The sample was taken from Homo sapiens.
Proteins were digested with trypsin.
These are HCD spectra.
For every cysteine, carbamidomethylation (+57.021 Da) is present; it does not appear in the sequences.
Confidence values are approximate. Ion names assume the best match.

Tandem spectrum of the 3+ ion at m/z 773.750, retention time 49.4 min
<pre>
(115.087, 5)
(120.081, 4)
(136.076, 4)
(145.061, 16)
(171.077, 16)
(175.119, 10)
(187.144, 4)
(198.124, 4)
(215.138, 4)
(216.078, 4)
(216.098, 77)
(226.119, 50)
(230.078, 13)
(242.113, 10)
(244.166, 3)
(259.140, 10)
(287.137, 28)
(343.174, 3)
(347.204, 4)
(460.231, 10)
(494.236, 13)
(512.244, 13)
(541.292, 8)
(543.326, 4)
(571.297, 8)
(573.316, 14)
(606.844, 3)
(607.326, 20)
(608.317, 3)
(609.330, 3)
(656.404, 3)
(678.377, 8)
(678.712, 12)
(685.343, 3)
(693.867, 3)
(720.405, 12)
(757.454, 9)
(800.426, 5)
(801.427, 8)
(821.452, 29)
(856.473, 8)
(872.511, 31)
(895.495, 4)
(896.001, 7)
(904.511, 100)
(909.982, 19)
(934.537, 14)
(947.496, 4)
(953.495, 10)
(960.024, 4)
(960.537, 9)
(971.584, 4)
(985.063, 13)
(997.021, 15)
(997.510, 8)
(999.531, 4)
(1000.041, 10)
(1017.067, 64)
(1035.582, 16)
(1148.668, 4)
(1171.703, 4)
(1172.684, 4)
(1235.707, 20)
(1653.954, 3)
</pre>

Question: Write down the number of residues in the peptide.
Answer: 23 residues.

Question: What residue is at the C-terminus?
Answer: R (arginine).

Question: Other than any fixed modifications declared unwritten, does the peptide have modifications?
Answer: Yes, this peptide carries oxidation on M20.

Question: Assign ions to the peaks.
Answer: [(175.119, "y1"), (347.204, "y3"), (494.236, "y4"), (607.326, "y5"), (720.405, "y6"), (821.452, "y7"), (934.537, "y8"), (1035.582, "y9"), (1148.668, "y10"), (1235.707, "y11"), (1653.954, "y15"), (904.511, "y17++"), (1017.067, "y19++"), (145.061, "b2"), (216.098, "b3"), (287.137, "b4"), (512.244, "b6"), (800.426, "b17++"), (543.326, "y5-CH4SO"), (757.454, "y7-CH4SO"), (971.584, "y9-CH4SO"), (1171.703, "y11-CH4SO"), (872.511, "y17-CH4SO++"), (895.495, "y17-H2O++"), (896.001, "y17-NH3++"), (960.024, "y18-NH3++"), (985.063, "y19-CH4SO++"), (259.140, "a4"), (187.144, "int(LT-CO)"), (198.124, "int(PQ-CO)"), (215.138, "int(LT)"), (226.119, "int(PQ)"), (460.231, "int(PGPAH)"), (573.316, "int(PGPAHL)")]

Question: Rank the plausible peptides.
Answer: SGAAPQPGPAHLSLTITLLM(ox)TAR [high]

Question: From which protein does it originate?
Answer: Urokinase plasminogen activator surface receptor (PLAUR, Q03405), residues 304 to 326.

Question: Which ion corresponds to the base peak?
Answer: It is y17++ at m/z 904.511: the last 17 residues (PGPAHLSLTITLLMTAR), charge 2+.

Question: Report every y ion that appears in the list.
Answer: y1, y3, y4, y5, y6, y7, y8, y9, y10, y11, y15, y17 and y19.